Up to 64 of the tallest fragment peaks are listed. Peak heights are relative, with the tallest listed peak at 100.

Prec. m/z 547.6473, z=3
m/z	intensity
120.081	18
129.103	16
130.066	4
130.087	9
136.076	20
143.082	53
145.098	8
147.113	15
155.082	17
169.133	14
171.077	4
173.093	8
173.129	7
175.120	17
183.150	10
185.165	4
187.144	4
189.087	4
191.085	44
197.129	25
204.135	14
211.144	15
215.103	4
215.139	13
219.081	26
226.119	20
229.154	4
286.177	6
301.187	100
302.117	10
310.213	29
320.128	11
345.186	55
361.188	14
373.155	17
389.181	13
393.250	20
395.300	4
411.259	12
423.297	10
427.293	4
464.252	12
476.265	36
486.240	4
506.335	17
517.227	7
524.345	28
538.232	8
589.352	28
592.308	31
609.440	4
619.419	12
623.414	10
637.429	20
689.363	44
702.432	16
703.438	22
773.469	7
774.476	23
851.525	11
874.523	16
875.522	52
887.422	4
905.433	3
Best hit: LPVITLVDTPGAYPGK
ID confidence: confident, 99%
Alternatives: nothing close
Elemental formula: C77H125N17O22
Precursor mass error: +1.0 ppm
Matched intensity: 55%
Protein's organism: Paracoccus denitrificans
Neutral mass: 1639.920 Da
Matched peaks:
y1-18 129.103
y1-17 130.087
immonium Y 136.076
y1 147.113
int(PG) 155.082
int(PV-28) 169.133
a2 183.150
int(IT-28) 187.144
int(PV) 197.129
y2 204.135
b2 211.144
int(VD) 215.103
int(IT) 215.139
int(PGA) 226.119
y3 301.187
b3 310.213
y7^2 345.186
int(PGAY) 389.181
a4 395.300
int(PVIT) 411.259
b4 423.297
int(VITL) 427.293
y4 464.252
b5-18 506.335
b5 524.345
y6 592.308
b6-18 619.419
int(PVITLV) 623.414
b6 637.429
y7 689.363
b8 851.525
y9-18 887.422
y9 905.433

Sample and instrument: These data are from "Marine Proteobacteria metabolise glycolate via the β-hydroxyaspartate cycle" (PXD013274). Sample: Paracoccus denitrificans PD1222. Sample conditions: strain: PD1222; material: cells; time: mid-exponential phase; extract: SDS lysate, tryptic peptides (SP3). Digest: trypsin. Instrument of acquisition: Q Exactive.